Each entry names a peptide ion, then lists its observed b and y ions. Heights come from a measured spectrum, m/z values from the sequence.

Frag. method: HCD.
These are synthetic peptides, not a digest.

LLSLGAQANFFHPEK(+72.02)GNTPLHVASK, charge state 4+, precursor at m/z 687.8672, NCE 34
[147.113,0.445] <y1>
[227.175,1.000] <b2>
[234.145,0.173] <y2>
[305.182,0.569] <y3>
[314.207,0.721] <b3>
[376.227,0.109] <y7²⁺>
[404.250,0.555] <y4>
[483.928,0.060] <y13³⁺>
[541.309,0.344] <y5>
[612.341,0.078] <y11²⁺>
[654.393,0.089] <y6>
[725.388,0.466] <y13²⁺>
[732.039,0.071] <y19³⁺>
[751.446,0.559] <y7>
[763.394,0.079] <b14²⁺>
[793.918,0.282] <y14²⁺>
[867.452,0.269] <y15²⁺>
[940.986,0.215] <y16²⁺>
[998.008,0.461] <y17²⁺>
[999.508,0.192] <b18²⁺>
[1023.558,0.192] <y10>
[1033.526,0.718] <y18²⁺>
[1097.556,0.161] <y19²⁺>
[1133.074,0.116] <y20²⁺>
[1161.585,0.421] <y21²⁺>
[1223.674,0.101] <y11>
[1352.717,0.130] <y12>
[1449.770,0.898] <y13>
[1586.828,0.092] <y14>

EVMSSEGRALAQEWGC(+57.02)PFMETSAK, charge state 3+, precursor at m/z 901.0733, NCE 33
[147.113,0.562] <y1>
[218.150,0.250] <y2>
[229.118,0.239] <b2>
[305.182,0.424] <y3>
[406.230,0.662] <y4>
[535.272,0.399] <y5>
[666.313,0.554] <y6>
[813.381,1.000] <y7>
[991.467,0.160] <y17²⁺>
[1127.486,0.230] <y10>

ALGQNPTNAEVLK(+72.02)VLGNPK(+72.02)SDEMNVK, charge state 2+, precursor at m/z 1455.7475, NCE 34
[147.113,0.024] <y1>
[185.128,0.067] <b2>
[242.150,0.022] <b3>
[246.181,0.048] <y2>
[360.224,0.122] <y3>
[370.208,0.068] <b4>
[484.251,0.142] <b5>
[491.265,0.164] <y4>
[620.307,0.225] <y5>
[682.352,0.043] <b7>
[735.334,0.150] <y6>
[796.395,0.071] <b8>
[822.366,0.276] <y7>
[867.432,0.092] <b9>
[908.480,0.031] <y15²⁺>
[996.474,0.080] <b10>
[1022.482,0.052] <y8>
[1095.543,0.090] <b11>
[1119.535,1.000] <y9>
[1233.578,0.174] <y10>
[1290.599,0.542] <y11>
[1403.683,0.412] <y12>
[1502.752,0.251] <y13>
[1702.868,0.156] <y14>
[1815.952,0.094] <y15>
[1915.021,0.031] <y16>

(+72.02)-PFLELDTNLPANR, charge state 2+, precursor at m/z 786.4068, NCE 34
[170.081,0.617] <b1>
[175.119,0.113] <y1>
[317.150,0.975] <b2>
[360.199,0.030] <y3>
[430.234,0.518] <b3>
[457.252,1.000] <y4>
[559.276,0.299] <b4>
[570.336,0.168] <y5>
[672.360,0.053] <b5>
[684.379,0.158] <y6>
[785.426,0.384] <y7>
[888.435,0.022] <b7>
[900.453,0.506] <y8>
[1013.537,0.559] <y9>
[1115.562,0.047] <b9>
[1142.580,0.437] <y10>
[1255.664,0.103] <y11>
[1402.733,0.051] <y12>

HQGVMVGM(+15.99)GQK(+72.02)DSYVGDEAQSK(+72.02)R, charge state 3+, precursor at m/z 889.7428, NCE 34
[175.119,0.227] <y1>
[266.125,0.099] <b2>
[375.235,0.034] <y2>
[422.215,0.113] <b4>
[462.267,0.125] <y3>
[553.255,0.045] <b5>
[590.326,0.107] <y4>
[612.796,0.024] <y10²⁺>
[621.292,0.054] <b11²⁺>
[652.324,0.127] <b6>
[661.363,0.182] <y5>
[709.345,0.029] <b7>
[722.321,0.028] <b13²⁺>
[790.405,0.215] <y6>
[856.380,0.108] <b8>
[905.432,0.140] <y7>
[906.424,0.052] <y15²⁺>
[913.402,0.034] <b9>
[962.454,1.000] <y8>
[1041.460,0.132] <b10>
[1061.522,0.487] <y9>
[1224.585,0.114] <y10>
[1241.577,0.051] <b11>
[1311.618,0.122] <y11>
[1426.645,0.162] <y12>
[1443.635,0.029] <b13>
[1606.699,0.031] <b14>
[1626.761,0.026] <y13>

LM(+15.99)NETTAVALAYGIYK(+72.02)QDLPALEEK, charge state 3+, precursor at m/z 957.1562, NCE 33
[147.113,0.114] <y1>
[261.127,0.061] <b2>
[276.155,0.125] <y2>
[375.170,0.026] <b3>
[405.198,0.123] <y3>
[504.212,0.046] <b4>
[518.282,0.134] <y4>
[589.319,0.088] <y5>
[605.260,0.021] <b5>
[621.832,0.026] <y10²⁺>
[686.372,1.000] <y6>
[703.364,0.036] <y11²⁺>
[706.308,0.025] <b6>
[777.345,0.162] <b7>
[799.456,0.253] <y7>
[876.413,0.106] <b8>
[914.464,0.286] <b16²⁺>
[914.483,0.286] <y8>
[947.450,0.297] <b9>
[1042.542,0.292] <y9>
[1060.534,0.078] <b10>
[1131.571,0.089] <b11>
[1242.658,0.252] <y10>
[1294.635,0.025] <b12>
[1351.656,0.055] <b13>
[1405.721,0.304] <y11>
[1464.740,0.025] <b14>
[1518.805,0.045] <y12>
[1575.826,0.129] <y13>
[1738.890,0.035] <y14>

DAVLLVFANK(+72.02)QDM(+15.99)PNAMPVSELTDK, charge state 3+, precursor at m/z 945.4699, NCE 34
[147.113,0.067] <y1>
[187.071,0.057] <b2>
[262.140,0.013] <y2>
[286.140,0.175] <b3>
[363.187,0.024] <y3>
[399.224,0.136] <b4>
[444.737,0.029] <y8²⁺>
[476.271,0.020] <y4>
[512.308,0.085] <b5>
[605.314,0.020] <y5>
[611.376,0.046] <b6>
[651.324,0.028] <y12²⁺>
[692.346,0.073] <y6>
[791.415,0.020] <y7>
[888.467,0.274] <y8>
[946.442,1.000] <y16²⁺>
[1019.508,0.053] <y9>
[1090.545,0.043] <y10>
[1143.641,0.036] <b10>
[1204.588,0.032] <y11>
[1301.641,0.174] <y12>